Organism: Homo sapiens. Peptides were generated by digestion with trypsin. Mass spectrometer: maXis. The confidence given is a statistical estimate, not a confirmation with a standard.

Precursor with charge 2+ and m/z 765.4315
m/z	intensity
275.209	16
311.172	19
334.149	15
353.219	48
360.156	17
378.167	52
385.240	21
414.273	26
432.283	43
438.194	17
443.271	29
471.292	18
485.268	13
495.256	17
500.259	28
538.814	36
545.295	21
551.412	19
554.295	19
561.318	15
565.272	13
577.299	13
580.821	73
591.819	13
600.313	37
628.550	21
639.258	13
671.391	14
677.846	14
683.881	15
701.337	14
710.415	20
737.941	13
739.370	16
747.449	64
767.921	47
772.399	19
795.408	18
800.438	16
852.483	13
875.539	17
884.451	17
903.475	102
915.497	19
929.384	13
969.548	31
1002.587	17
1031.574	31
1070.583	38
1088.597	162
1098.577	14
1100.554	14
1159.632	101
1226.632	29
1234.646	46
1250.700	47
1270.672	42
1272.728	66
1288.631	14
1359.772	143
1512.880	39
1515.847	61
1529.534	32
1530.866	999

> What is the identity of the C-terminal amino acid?
That is lysine (K).

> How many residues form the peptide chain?
Number of residues: 15.

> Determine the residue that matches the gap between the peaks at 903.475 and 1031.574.
The spacing of 128.099 matches lysine (K), whose residue mass is 128.095.

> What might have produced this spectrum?
GLSLAGKDQVETALK [0.99]

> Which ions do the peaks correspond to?
m/z 353.219: b4-18
m/z 414.273: y4-18
m/z 432.283: y4
m/z 485.268: b10^2+
m/z 561.318: y5
m/z 600.313: b12^2+
m/z 903.475: y8
m/z 969.548: b10
m/z 1031.574: y9
m/z 1070.583: y10-18
m/z 1088.597: y10
m/z 1098.577: b11
m/z 1159.632: y11
m/z 1270.672: b13
m/z 1272.728: y12
m/z 1359.772: y13

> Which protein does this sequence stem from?
Lymphatic vessel endothelial hyaluronic acid receptor 1 (LYVE1, Q9Y5Y7), residues 65 to 79.

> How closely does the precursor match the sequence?
m/z calculated: 765.4303. Resulting error: +1.6 ppm.